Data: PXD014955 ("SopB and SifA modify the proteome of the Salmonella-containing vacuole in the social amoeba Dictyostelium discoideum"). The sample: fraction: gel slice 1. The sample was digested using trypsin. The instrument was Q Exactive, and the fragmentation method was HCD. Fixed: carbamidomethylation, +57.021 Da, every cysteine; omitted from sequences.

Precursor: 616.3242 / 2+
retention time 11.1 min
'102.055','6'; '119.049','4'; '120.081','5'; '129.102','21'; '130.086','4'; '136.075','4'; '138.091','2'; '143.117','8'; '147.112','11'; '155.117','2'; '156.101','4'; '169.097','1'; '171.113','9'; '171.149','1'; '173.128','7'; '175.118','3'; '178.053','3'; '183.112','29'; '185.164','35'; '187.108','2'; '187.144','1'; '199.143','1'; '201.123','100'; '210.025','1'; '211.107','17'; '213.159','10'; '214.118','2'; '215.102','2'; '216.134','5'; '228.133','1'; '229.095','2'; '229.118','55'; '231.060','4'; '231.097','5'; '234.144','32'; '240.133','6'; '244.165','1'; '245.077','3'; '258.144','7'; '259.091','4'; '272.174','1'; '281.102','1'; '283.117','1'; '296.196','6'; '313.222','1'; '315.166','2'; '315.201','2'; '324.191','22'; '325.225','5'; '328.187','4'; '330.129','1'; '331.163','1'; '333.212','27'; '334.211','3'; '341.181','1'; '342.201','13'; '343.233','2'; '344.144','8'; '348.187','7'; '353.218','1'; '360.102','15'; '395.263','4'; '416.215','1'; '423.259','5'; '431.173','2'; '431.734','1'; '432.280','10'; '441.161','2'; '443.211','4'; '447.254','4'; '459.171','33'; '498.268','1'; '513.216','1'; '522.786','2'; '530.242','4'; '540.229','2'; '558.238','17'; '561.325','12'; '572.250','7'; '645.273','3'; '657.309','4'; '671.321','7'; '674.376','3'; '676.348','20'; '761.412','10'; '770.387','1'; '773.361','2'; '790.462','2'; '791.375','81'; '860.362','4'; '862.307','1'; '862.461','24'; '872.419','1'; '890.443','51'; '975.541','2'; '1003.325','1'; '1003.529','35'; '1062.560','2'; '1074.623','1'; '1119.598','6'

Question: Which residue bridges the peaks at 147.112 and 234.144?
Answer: The two peaks differ by 87.032; this matches serine (S), residue mass 87.032.

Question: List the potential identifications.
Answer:
1) EVLVDDEVVSK 0.99

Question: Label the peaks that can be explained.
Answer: 147.112 is y1, 234.144 is y2, 333.212 is y3, 432.280 is y4, 561.325 is y5, 676.348 is y6, 791.375 is y7, 890.443 is y8, 1003.529 is y9, 229.118 is b2, 342.201 is b3, 671.321 is b6, 129.102 is y1-H2O, 130.086 is y1-NH3, 216.134 is y2-H2O, 315.201 is y3-H2O, 773.361 is y7-H2O, 211.107 is b2-H2O, 324.191 is b3-H2O, 423.259 is b4-H2O, 102.055 is a1, 201.123 is a2, 169.097 is int. VS-H2O, 171.149 is int. VV-CO, 185.164 is int. VL-CO, 187.108 is int. VS, 199.143 is int. VV, 213.159 is int. VL, 215.102 is int. VD, 231.060 is int. DD, 245.077 is int. DE, 328.187 is int. LVD, 330.129 is int. VDD, 344.144 is int. DEV, 360.102 is int. DDE, 443.211 is int. LVDD, 459.171 is int. VDDE

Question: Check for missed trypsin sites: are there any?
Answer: Zero.

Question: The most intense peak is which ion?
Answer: m/z 201.123 = a2; the first 2 residues (EV), charge 1+, minus CO.